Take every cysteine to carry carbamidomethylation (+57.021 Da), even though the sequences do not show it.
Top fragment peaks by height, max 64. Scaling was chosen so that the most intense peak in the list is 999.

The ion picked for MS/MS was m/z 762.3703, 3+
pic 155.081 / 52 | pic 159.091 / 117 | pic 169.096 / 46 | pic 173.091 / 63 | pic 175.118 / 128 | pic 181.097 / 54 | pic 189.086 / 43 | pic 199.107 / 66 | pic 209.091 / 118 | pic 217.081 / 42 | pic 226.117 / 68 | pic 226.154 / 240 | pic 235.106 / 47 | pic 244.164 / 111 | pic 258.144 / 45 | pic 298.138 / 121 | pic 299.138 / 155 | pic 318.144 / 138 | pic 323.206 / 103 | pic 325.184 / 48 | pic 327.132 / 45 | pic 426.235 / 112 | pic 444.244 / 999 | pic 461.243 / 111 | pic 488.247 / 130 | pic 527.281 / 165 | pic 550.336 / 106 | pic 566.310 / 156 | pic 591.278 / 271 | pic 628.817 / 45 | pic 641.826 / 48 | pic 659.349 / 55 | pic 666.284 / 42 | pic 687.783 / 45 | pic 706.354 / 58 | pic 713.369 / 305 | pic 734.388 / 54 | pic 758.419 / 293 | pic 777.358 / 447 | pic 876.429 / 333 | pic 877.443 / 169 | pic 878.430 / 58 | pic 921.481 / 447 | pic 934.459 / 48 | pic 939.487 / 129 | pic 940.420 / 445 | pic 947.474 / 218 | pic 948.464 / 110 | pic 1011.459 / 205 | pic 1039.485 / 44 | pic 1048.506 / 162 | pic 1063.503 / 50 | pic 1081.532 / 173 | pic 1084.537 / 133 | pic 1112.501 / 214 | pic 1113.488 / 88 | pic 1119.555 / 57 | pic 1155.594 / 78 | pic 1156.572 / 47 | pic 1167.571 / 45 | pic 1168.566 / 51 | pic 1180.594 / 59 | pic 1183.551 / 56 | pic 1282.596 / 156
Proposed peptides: {"EPPKPAGVYYATAYWM[Oxidation]PAEK": "probable, 90%"}
Formula: C108H153N23O30S | Calculated mass: 2284.0874 Da | Mass error: +0.7 ppm | Intensity explained: 67% | Bond coverage: 8 of 19 | Protein's organism: Homo sapiens | Observed mass: 2284.089 Da
Assigned peaks: y4+ 444.24; b9-H2O+ 921.48; y6+ 777.36; y7+ 940.42; b8-H2O+ 758.42; y5+ 591.28; PK internal 226.15; y9+ 1112.50; y8+ 1011.46; y5-CH4SO+ 527.28; y9-CH4SO+ 1048.51; YY-CO internal 299.14; b10-H2O+ 1084.54; PAGVY internal 488.25; b9+ 939.49; PAE internal 298.14; b2-H2O+ 209.09; imm(W) 159.09; y4-H2O+ 426.24; b9-H2O++ 461.24; PKPAGV internal 550.34; PPK internal 323.21; PAG internal 226.12; a2+ 199.11; AT internal 173.09; y10+ 1183.55; b7-H2O+ 659.35; AT-H2O internal 155.08; PAGV internal 325.18; b11-NH3+ 1156.57; YA internal 235.11; PA internal 169.10; b12-H2O++ 628.82; y2-H2O+ 258.14; YY internal 327.13

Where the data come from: Source species: Homo sapiens. Recorded for this sample: material: monocyte culture supernatant (secretome); method: SDS-PAGE in-gel digest, nanoLC-MS/MS Q Exactive HCD, label-free. The data were collected using HCD fragmentation.